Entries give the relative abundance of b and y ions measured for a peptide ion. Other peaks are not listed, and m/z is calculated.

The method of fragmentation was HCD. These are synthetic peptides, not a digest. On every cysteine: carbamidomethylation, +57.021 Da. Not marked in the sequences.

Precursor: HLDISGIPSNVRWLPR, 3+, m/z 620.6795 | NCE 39
(175.119, 62) y1,(240.134, 100) b4++,(251.150, 97) b2,(272.172, 30) y2,(312.161, 6) b6++,(366.177, 29) b3,(385.256, 6) y3,(479.261, 7) b4,(514.293, 4) y8++,(562.820, 37) y9++
(571.335, 21) y4,(619.362, 11) y10++,(623.315, 7) b6,(647.873, 16) y11++,(691.389, 46) y12++,(727.436, 5) y5,(747.931, 86) y13++,(805.444, 90) y14++,(861.986, 38) y15++,(940.548, 81) y7
(1124.632, 22) y9,(1381.770, 5) y12

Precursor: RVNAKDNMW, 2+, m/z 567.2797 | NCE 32
(205.097, 100) y1,(336.138, 33) y2,(342.693, 17) b6++,(370.220, 17) b3,(399.714, 45) b7++,(465.235, 57) b8++,(569.352, 50) b5,(684.379, 64) b6,(798.422, 72) b7,(929.462, 52) b8

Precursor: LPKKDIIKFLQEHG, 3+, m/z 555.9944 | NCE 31
(211.144, 82) b2,(213.098, 38) y2,(342.141, 13) y3,(348.226, 14) b6++,(365.680, 13) y6++,(429.727, 29) y7++,(468.816, 23) b8++,(470.199, 26) y4,(542.350, 15) b9++,(582.361, 29) b5
(583.283, 49) y5,(600.325, 14) y10++,(664.372, 60) y11++,(695.445, 53) b6,(728.420, 85) y12++,(730.352, 83) y6,(776.946, 100) y13++,(808.529, 29) b7,(858.447, 36) y7

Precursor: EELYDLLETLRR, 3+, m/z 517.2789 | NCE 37
(175.119, 25) y1,(222.656, 1) y3++,(259.092, 13) b2,(273.180, 9) y4++,(331.220, 1) y2,(337.701, 5) y5++,(372.177, 1) b3,(394.243, 17) y6++,(444.304, 2) y3,(450.785, 83) y7++
(508.298, 87) y8++,(545.352, 6) y4,(589.830, 100) y9++,(646.372, 42) y10++,(674.394, 7) y5,(710.893, 5) y11++,(787.478, 4) y6,(900.562, 1) y7,(1015.589, 2) y8,(1178.653, 1) y9

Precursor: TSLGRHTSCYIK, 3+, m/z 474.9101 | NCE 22
(147.113, 8) y1,(189.087, 18) b2,(260.197, 1) y2,(326.680, 4) b6++,(377.204, 4) b7++,(386.189, 3) y6++,(420.720, 1) b8++,(423.260, 1) y3,(500.735, 4) b9++,(532.769, 1) y8++
(561.280, 31) y9++,(582.267, 14) b10++,(583.291, 10) y4,(617.822, 100) y10++,(638.809, 8) b11++,(652.353, 4) b6,(661.338, 40) y11++,(670.323, 4) y5,(771.371, 4) y6

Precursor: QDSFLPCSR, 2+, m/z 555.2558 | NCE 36
(175.119, 6) y1,(244.093, 8) b2,(260.121, 7) y4++,(262.151, 4) y2,(316.663, 1) y5++,(331.125, 3) b3,(422.182, 5) y3,(478.193, 1) b4,(519.234, 100) y4,(632.318, 23) y5
(779.387, 12) y6,(866.419, 28) y7,(981.446, 8) y8